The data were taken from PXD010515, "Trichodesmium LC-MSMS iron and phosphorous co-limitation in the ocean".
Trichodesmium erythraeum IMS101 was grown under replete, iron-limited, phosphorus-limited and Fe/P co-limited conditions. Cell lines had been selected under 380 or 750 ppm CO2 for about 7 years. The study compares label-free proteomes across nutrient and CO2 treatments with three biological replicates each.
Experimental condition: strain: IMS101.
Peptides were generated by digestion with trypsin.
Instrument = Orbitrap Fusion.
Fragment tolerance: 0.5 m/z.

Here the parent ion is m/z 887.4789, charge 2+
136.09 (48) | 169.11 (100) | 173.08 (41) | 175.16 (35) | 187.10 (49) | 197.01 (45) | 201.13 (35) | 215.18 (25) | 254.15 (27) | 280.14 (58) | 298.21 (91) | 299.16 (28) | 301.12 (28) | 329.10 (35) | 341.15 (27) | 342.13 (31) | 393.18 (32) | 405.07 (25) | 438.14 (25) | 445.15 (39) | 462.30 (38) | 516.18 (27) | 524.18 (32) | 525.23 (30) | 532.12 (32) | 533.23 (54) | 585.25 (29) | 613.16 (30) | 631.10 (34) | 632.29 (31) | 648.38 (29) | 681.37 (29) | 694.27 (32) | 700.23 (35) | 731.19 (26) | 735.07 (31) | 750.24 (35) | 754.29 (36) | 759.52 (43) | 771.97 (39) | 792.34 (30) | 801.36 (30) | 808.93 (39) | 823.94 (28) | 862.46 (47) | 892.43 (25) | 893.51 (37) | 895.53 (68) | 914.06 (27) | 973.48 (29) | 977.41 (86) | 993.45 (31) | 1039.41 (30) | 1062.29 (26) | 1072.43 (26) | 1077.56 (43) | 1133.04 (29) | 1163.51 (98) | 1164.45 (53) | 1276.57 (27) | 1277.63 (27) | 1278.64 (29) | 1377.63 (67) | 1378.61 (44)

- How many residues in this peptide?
  17 residues in total.

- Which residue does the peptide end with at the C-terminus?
  Residue: lysine (K).

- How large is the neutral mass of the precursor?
  1772.943 Da, where the mass equals 2 times (m/z − 1.00728).

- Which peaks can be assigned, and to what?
  462.30,y4
533.23,y5 +A
977.41,y9
1163.51,y11 +SV
1276.57,y12 +L
1377.63,y13 +T
201.13,b2 +SI
298.21,b3 +P
516.18,y5-NH3
280.14,b3-H2O
681.37,b7-NH3
173.08,a2
1164.45,y11 iso1
1277.63,y12 iso1
1378.61,y13 iso1

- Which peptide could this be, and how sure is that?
  SIPVTLSVSEEVADSIK
Reliability: 0.99